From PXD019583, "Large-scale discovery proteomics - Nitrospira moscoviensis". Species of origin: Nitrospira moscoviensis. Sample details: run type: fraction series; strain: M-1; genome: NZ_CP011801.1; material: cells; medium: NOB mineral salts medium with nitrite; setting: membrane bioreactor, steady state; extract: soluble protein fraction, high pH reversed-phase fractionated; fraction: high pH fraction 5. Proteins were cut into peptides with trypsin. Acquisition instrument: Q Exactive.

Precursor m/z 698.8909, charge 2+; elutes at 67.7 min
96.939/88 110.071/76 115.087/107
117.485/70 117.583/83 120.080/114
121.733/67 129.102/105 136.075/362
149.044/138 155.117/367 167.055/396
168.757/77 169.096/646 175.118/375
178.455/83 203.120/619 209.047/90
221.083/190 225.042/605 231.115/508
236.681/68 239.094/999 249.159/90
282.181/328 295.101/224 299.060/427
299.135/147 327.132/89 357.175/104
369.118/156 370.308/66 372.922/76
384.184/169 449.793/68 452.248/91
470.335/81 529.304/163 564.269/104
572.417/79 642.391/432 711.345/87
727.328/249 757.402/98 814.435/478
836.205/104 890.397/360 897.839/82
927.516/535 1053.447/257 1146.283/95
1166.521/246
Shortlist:
1. TSPAILGDLPASVR, probability 90%
Molecular formula: C61H105N17O20; Precursor mass error: -3.5 ppm; Matched intensity: 19%; Bonds covered: 7 of 13; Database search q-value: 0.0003; Species: Nitrospira moscoviensis; Precursor neutral mass: 1395.767 Da; Order not shown by the fragments: T1-A4, P10-V13
Fragment ions:
175.118: y1
357.175: b4
452.248: b5-H2O
529.304: y5
642.391: y6
757.402: y7
814.435: y8
927.516: y9